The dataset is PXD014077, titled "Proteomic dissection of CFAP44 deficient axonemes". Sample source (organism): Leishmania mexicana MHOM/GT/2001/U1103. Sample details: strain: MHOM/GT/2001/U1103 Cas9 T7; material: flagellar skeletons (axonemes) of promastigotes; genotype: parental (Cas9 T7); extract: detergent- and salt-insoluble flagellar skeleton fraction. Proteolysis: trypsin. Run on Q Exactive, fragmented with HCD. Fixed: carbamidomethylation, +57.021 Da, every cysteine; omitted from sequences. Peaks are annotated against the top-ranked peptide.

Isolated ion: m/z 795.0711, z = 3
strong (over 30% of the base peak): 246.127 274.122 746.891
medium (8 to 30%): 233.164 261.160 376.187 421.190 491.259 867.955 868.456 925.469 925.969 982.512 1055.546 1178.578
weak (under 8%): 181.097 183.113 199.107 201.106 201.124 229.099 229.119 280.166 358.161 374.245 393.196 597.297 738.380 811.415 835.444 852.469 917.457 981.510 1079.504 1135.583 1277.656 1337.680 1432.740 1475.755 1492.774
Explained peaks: int(PT-18) = 181.097, int(TV-18) = 183.113, int(PT) = 199.107, int(TV) = 201.124, int(LD) = 229.119, int(IF-28) = 233.164, a2 = 246.127, int(IF) = 261.160, b2 = 274.122, int(DLE) = 358.161, int(IFL) = 374.245, int(FLD) = 376.187, a3 = 393.196, b3 = 421.190, y8^2 = 491.259, y5 = 597.297, y13-17^2 = 738.380, y13^2 = 746.891, y14^2 = 811.415, y7-17 = 835.444, y7 = 852.469, y15^2 = 867.955, y15^2+i = 868.456, y16^2 = 925.469, y16^2+i = 925.969, y8 = 981.510, y18^2 = 1055.546, y9-17 = 1079.504, y10-17 = 1178.578, y11-17 = 1277.656, y13-17 = 1475.755, y13 = 1492.774
Leading candidate: CIFLDLEPTVVDEVRTGTYR
Confidence in the match: highly likely, 90%
Molecular formula: C105H167N27O34S; Calculated monoisotopic mass: 2382.1889 Da; Mass error: +1.1 ppm; Share of listed intensity explained: 91%; Bonds covered: 9 of 19; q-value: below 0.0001